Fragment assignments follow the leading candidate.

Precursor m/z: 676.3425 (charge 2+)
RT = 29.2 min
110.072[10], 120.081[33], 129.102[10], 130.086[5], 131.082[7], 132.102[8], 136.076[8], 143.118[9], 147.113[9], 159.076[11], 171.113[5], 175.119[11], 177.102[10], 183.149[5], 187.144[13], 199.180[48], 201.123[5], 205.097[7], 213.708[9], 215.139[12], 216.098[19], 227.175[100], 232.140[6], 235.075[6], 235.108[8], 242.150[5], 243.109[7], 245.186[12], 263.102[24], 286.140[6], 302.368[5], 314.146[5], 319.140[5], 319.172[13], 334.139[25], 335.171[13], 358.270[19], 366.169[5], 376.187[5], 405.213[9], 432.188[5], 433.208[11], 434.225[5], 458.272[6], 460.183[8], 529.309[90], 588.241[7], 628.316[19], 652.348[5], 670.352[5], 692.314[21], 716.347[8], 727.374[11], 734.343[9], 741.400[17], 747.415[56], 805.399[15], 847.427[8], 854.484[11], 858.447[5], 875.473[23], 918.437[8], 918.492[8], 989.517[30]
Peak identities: {"175.119": "y1 +R", "232.140": "y2 +G", "319.172": "y3 +S", "529.309": "y5 +PI", "747.415": "y7 +AF", "875.473": "y8 +Q", "989.517": "y9 +N", "159.076": "b2 +SA", "216.098": "b3 +G", "858.447": "y8-NH3", "460.183": "b5-NH3", "588.241": "b6-NH3", "131.082": "a2", "314.146": "int(NQA)", "319.140": "int(GFN)", "120.081": "immonium F"}
Candidate: SAGFNQAFPISGR - 0.99
PTMs: none; Molecular formula: C60H90N18O18; Theoretical neutral mass: 1350.6680 Da; Precursor error: +1.8 ppm; Intensity explained: 36%; Cleavages seen: 9 of 12; Protein match: Chemiosmotic efflux system C protein C (cecC, Q8RNP8); Location: 97-109; Protein's organism: Legionella pneumophila; Observed mass: 1350.670 Da

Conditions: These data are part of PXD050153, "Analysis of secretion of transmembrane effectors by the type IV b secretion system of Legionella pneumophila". The sample derives from Legionella pneumophila. Digestion of the proteins employed trypsin. Data were collected with HCD fragmentation on Q Exactive.